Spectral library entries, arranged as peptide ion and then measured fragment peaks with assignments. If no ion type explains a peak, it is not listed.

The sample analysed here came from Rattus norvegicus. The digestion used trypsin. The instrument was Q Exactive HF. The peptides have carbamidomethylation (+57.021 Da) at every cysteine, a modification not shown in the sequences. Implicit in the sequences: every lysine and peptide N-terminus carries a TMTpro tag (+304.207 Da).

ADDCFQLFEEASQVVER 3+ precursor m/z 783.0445
120.081	999	F immonium
158.092	14	y1-NH3
175.119	146	y1
214.155	18	internal QL-CO
216.098	26	internal SQ
229.118	11	internal VE
233.165	40	internal LF-CO
241.082	16	internal EE-H2O
242.150	14	internal QL
249.124	46	internal FE-CO
259.092	24	internal EE
261.160	28	internal LF
276.134	91	internal FQ
277.118	70	internal FE
287.135	29	y2-NH3
304.162	67	y2
305.215	26	whole tag
315.166	19	internal SQV
348.257	18	a1
376.252	47	b1
386.204	28	y3-NH3
390.203	14	internal LFE
403.230	74	y3
406.161	27	internal FEE
485.272	10	y4-NH3
491.279	67	b2
502.299	71	y4
606.306	174	b3
613.330	17	y5-NH3
630.357	66	y5
717.390	247	y6
738.342	70	a4
766.337	764	b4
770.416	11	y7-H2O
771.402	10	y7-NH3
788.427	299	y7
885.410	93	a5
899.455	49	y8-H2O
913.405	332	b5
917.469	323	y8
1013.469	63	a6
1023.454	12	b6-H2O
1028.500	72	y9-H2O
1041.464	465	b6
1046.512	408	y9
1126.553	19	a7
1137.523	45	b7-NH3
1154.548	209	b7
1175.570	23	y10-H2O
1193.580	485	y10
1288.653	17	y11-H2O
1301.615	23	b8
1306.665	182	y11
1416.711	12	y12-H2O
1417.698	22	y12-NH3
1430.658	10	b9
1434.725	30	y12
1564.763	10	y13-NH3
Conf.: 99%

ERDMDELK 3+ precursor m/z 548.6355
305.214	136	whole tag
434.256	45	b1
451.320	299	y1
564.404	129	y2
573.331	21	b2-NH3
590.357	30	b2
675.436	34	y3-H2O
688.359	159	b3-NH3
693.447	154	y3
705.386	101	b3
808.475	49	y4
819.398	22	b4-NH3
934.424	85	b5-NH3
939.518	30	y5
951.452	469	b5
1052.499	42	a6
1054.548	23	y6
1063.469	64	b6-NH3
1080.496	264	b6
1165.582	72	a7
1193.578	105	b7
1210.643	19	y7
1643.891	999	parent
Conf.: 99%